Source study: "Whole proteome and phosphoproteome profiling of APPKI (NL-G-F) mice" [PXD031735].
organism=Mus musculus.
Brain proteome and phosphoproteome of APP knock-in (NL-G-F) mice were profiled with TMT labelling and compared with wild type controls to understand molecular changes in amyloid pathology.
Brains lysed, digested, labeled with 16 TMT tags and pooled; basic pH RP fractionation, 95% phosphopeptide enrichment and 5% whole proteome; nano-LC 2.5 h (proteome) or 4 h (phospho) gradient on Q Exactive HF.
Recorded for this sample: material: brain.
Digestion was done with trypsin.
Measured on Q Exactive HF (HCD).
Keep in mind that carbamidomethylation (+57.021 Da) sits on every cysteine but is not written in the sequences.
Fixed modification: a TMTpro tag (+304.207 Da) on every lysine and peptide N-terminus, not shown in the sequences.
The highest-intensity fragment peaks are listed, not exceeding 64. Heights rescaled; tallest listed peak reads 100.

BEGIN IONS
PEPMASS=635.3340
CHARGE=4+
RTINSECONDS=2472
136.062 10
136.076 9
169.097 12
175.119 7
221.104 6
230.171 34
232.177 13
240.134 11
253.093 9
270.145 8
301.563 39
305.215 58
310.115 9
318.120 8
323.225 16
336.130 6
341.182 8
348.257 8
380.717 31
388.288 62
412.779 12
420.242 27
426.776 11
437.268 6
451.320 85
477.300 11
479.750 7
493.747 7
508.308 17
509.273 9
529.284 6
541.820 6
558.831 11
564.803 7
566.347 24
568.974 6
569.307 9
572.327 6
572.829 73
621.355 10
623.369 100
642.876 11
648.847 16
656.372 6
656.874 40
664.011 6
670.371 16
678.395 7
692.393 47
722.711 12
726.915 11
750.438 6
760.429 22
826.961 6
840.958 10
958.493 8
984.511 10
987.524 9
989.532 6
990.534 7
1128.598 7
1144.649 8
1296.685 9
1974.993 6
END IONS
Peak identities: 451.320 -> y1 +K, 566.347 -> y2 +D, 623.369 -> y3 +G, 760.429 -> y4 +H, 380.717 -> y4^2+, 420.242 -> b1 +D, 426.776 -> b2^2+ +K, 508.308 -> b3^2+ +Y, 1144.649 -> b4 +E, 572.829 -> b4^2+, 621.355 -> b5^2+ +P, 656.874 -> b6^2+ +A, 692.393 -> b7^2+ +A, 479.750 -> y6-98^2+, 529.284 -> y7-98^2+, 1128.598 -> y8-98, 564.803 -> y8-98^2+, 1296.685 -> y10-98, 648.847 -> y10-98^2+, 840.958 -> b10-98^2+, 169.097 -> int PA, 240.134 -> int PAA, 310.115 -> int HGD, 136.076 -> immonium Y, 305.215 -> whole tag
Top hit: DKYEPAAVS[+79.9663]EHGDK (very high, 99%)
Mods: phosphorylation on S9
Elemental formula: C90[13C]21H176N21[15N]6O37P
Calculated monoisotopic mass: 2537.2985 Da
Share of listed intensity explained: 60%
Cleavages seen: 11 of 13
Protein: Sodium/potassium-transporting ATPase subunit alpha-1 (Atp1a1, Q8VDN2)
Measured neutral mass: 2537.307 Da
Order not shown by the fragments: V8-E10